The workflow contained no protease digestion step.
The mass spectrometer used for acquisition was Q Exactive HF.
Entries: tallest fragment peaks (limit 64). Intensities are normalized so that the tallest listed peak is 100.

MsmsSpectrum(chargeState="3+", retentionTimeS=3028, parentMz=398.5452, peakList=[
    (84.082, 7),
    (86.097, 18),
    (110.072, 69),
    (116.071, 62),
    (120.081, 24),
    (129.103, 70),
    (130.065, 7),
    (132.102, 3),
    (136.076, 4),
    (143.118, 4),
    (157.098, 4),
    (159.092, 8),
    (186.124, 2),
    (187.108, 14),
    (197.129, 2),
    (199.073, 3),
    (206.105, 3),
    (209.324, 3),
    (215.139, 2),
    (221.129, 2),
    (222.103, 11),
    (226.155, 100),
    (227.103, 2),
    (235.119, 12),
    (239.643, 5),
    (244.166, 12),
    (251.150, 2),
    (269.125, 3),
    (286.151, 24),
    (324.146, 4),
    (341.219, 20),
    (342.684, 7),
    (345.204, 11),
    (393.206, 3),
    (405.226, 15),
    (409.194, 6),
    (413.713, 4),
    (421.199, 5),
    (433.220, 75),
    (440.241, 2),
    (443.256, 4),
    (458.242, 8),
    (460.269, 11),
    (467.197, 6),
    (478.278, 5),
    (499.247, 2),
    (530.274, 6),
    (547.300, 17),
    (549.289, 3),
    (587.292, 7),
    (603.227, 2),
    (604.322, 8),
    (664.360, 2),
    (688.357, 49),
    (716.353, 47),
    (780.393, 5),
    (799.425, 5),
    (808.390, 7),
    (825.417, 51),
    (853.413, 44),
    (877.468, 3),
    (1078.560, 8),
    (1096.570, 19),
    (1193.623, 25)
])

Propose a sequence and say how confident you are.
REFPWHPKP
Reliability: very high
Close rivals: none close

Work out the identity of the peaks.
immonium K-NH3 = 84.082, immonium H = 110.072, y1 = 116.071, immonium F = 120.081, immonium W = 159.092, y2-H2O = 226.155, internal HP = 235.119, y4²⁺ = 239.643, y2 = 244.166, b2-NH3 = 269.125, b2 = 286.151, internal WH = 324.146, y3 = 341.219, a3 = 405.226, internal PWH = 421.199, b3 = 433.220, y4-H2O = 460.269, y4 = 478.278, b4 = 530.274, y5 = 664.360, a5 = 688.357, b5 = 716.353, a6 = 825.417, b6 = 853.413, b8 = 1078.560, prec = 1193.623